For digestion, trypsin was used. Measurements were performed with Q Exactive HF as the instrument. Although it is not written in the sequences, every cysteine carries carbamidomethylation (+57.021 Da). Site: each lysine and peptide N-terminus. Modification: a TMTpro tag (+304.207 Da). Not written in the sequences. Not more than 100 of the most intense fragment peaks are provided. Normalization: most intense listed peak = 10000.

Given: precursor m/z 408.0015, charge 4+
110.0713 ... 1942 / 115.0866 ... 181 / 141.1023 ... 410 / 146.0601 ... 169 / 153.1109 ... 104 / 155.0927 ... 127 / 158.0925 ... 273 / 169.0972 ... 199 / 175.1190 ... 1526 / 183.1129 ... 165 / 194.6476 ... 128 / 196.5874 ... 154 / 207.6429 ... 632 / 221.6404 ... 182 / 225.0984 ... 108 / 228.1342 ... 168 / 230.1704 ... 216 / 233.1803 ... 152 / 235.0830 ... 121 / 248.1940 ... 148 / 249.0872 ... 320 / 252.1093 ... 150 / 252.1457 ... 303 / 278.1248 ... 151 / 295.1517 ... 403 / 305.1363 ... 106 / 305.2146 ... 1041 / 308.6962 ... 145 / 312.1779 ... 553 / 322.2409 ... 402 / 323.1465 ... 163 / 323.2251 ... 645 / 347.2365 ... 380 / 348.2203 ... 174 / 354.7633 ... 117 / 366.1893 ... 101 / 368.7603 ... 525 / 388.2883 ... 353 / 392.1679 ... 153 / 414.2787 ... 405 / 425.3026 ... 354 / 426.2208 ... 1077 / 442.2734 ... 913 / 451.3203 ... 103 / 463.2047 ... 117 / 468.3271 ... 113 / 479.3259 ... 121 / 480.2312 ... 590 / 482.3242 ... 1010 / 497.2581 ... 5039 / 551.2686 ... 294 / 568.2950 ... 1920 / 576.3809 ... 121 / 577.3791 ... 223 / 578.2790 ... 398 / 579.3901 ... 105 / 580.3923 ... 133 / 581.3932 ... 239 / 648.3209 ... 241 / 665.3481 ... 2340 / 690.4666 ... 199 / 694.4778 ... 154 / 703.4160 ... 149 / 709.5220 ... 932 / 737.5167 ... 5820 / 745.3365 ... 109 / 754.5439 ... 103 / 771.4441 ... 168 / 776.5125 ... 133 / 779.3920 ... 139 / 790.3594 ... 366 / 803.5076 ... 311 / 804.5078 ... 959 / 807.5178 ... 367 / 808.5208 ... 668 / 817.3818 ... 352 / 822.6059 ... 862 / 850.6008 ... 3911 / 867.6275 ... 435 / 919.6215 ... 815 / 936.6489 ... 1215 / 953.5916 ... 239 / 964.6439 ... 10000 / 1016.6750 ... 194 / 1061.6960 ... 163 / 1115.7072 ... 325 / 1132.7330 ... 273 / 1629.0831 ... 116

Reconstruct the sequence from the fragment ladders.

A precursor at m/z 408.0015 with charge 4+ means a neutral mass of 1627.977 Da.

The y series is read from the C-terminus and starts from water plus a proton (19.018):
y1 175.1190: +156.1012 = R
y2 312.1779: +137.0589 = H
y3 426.2208: +114.0429 = N
y4 497.2581: +71.0373 = A
y5 568.2950: +71.0369 = A
y6 665.3481: +97.0531 = P
y7 779.3920: +114.0439 = N
Step from the final y ion to the whole peptide (MH+): 849.59 = possibly K(+304.21) + L/I, after taking off the terminal +304.21

From the N-terminus, the b series, with one proton (1.007) as its origin:
b1 737.5167: +736.5094 = K(+304.21) with the terminal +304.21
b2 850.6008: +113.0841 = L/I
b3 964.6439: +114.0431 = N
b4 1061.6960: +97.0521 = P
b5 1132.7330: +71.0370 = A

matched_peptide = KLNPAANHR; calculated_mass = 1627.977 Da. The ladders do not distinguish L from I.

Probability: 99%
Labelled peaks:
964.6439: b3
737.5167: b1
497.2581: y4
850.6008: b2
665.3481: y6
110.0713: immonium H
568.2950: y5
175.1190: y1
936.6489: a3
426.2208: y3
305.2146: cleaved tag
709.5220: a1
822.6059: a2
480.2312: y4-NH3
312.1779: y2
141.1023: int. PA-CO
295.1517: y2-NH3
1115.7072: b5-NH3
551.2686: y5-NH3
1132.7330: b5
158.0925: y1-NH3
648.3209: y6-NH3
169.0972: int. PA
228.1342: int. LN
323.1465: int. ANH
1061.6960: b4
252.1093: int. NH
779.3920: y7